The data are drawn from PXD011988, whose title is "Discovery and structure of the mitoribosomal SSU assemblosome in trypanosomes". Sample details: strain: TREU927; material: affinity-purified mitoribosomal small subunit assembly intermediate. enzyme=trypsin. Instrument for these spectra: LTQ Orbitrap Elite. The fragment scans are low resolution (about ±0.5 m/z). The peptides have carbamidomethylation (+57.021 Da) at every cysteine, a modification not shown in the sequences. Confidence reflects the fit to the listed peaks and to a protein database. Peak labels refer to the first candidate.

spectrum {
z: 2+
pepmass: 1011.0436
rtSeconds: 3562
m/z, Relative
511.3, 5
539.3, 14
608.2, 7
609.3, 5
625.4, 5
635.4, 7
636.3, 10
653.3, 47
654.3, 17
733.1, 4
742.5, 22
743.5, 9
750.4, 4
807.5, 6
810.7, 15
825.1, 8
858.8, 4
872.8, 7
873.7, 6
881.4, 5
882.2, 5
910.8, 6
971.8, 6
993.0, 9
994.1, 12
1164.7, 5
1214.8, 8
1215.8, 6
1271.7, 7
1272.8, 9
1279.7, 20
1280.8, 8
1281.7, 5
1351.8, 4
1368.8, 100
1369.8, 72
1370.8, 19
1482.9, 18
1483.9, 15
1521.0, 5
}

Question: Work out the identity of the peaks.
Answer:
742.5 → y7+
1214.8 → y11+
1271.7 → y12+
1368.8 → y13+
1482.9 → y14+
810.7 → y15++
539.3 → b5+
653.3 → b6+
750.4 → b7+
807.5 → b8+
1164.7 → b11+
1279.7 → b12+
825.1 → b16++
881.4 → b17++
1351.8 → y13-NH3+
733.1 → y14-H2O++
635.4 → b6-H2O+
636.3 → b6-NH3+
511.3 → a5+
625.4 → a6+
654.3 → b6+ 13C
743.5 → y7+ 13C
1215.8 → y11+ 13C
1280.8 → b12+ 13C
1369.8 → y13+ 13C
1483.9 → y14+ 13C

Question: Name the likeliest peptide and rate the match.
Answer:
1) SNSLHNPGPFLDGALQLIK (99%)

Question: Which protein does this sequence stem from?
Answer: Uncharacterized protein (Tb06.4M18.320, Q584U9), residues 10 to 28.

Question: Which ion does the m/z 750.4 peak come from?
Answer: The ion observed at m/z 750.4 is b7+. It represents the first 7 residues (SNSLHNP), charge 1+.

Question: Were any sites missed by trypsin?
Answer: It has none.

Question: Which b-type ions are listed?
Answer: b5, b6, b7, b8, b11, b12, b16 and b17.